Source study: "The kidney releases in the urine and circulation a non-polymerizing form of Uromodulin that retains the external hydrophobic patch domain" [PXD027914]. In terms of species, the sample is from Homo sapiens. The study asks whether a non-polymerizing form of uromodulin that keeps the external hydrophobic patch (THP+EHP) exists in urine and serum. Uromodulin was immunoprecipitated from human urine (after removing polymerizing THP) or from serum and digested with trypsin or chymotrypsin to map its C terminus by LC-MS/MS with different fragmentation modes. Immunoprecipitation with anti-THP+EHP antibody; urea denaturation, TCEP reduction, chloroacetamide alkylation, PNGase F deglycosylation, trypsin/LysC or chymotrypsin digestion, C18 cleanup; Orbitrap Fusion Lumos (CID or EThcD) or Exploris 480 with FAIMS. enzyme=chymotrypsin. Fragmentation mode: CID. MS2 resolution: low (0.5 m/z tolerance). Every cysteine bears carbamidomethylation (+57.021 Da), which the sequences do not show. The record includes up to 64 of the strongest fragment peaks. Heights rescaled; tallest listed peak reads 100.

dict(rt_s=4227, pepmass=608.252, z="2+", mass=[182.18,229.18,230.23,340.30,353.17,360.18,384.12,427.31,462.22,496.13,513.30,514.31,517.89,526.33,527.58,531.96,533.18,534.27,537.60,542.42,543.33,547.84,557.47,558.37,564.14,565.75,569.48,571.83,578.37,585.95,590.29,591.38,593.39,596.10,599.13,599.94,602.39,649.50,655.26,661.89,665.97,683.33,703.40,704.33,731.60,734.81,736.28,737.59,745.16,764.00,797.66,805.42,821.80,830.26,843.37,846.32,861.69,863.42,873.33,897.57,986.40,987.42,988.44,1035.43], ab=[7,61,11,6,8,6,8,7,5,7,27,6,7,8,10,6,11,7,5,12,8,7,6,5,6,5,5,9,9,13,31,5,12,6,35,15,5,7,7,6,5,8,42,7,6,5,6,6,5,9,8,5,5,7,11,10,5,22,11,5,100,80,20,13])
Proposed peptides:
1) QLMCGLCGNY (almost certain, 99%)
Modified residues: only the fixed ones
Cleavages seen: 6 of 9
Protein: IgGFc-binding protein (FCGBP, Q9Y6R7)
Protein's organism: Homo sapiens
Order not fixed by the main ion series: Q1-M3, G8-N9
Marked peaks: b6 (703.40), precursor-H2O++ (599.13), b5 (590.29), y4 (513.30), b7 (863.42), b4 (533.18), y7 (843.37), b7-NH3 (846.32), y3 (353.17), y6 (683.33), b6 iso1 (704.33), y4-NH3 (496.13), y1 (182.18), y4 iso1 (514.31), b5 iso1 (591.38)